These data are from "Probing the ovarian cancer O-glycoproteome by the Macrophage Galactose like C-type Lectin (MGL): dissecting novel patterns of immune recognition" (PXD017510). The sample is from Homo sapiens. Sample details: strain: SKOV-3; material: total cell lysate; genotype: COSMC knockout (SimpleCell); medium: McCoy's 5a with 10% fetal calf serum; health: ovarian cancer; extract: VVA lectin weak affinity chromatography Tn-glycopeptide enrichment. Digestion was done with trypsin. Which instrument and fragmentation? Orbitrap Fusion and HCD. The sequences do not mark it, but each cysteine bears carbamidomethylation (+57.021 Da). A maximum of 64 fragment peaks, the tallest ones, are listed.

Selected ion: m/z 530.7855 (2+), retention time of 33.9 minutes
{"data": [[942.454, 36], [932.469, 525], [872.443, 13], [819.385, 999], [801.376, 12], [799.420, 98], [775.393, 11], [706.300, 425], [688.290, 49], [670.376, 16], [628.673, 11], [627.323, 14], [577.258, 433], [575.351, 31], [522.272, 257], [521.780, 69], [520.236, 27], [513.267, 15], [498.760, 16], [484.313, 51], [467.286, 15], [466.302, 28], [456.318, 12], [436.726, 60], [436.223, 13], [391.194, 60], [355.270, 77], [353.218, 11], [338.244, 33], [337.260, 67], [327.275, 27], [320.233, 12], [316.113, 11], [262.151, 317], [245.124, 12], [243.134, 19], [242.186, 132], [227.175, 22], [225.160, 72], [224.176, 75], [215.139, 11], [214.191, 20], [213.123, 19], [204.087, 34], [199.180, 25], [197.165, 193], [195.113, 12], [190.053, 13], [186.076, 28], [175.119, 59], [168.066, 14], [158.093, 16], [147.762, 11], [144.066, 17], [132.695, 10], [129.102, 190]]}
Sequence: KLLEGEESR, very high
Modifications: none | Elemental formula: C44H77N13O17 | Cleavages seen: 8 of 8 | Precursor neutral mass: 1059.556 Da | Residues whose order the peaks leave open: none
Assigned peaks: 819.385: y(7), 932.469: y(8), 577.258: y(5), 706.300: y(6), 262.151: y(2), 522.272: p-NH3++, 242.186: b(2), 799.420: b(7), 355.270: b(3), 224.176: b(2)-H2O, 225.160: b(2)-NH3, 521.780: p-H2O++, 337.260: b(3)-H2O, 391.194: y(3), 175.119: y(1), 484.313: b(4), 688.290: y(6)-H2O, 338.244: b(3)-NH3, 466.302: b(4)-H2O, 327.275: a(3), 520.236: y(4), 199.180: internal-LL-CO, 227.175: internal-LL, 214.191: a(2), 243.134: internal-LE, 670.376: b(6), 158.093: y(1)-NH3, 467.286: b(4)-NH3, 456.318: a(4), 801.376: y(7)-H2O, 245.124: y(2)-NH3, 215.139: internal-LE-CO, 316.113: internal-EGE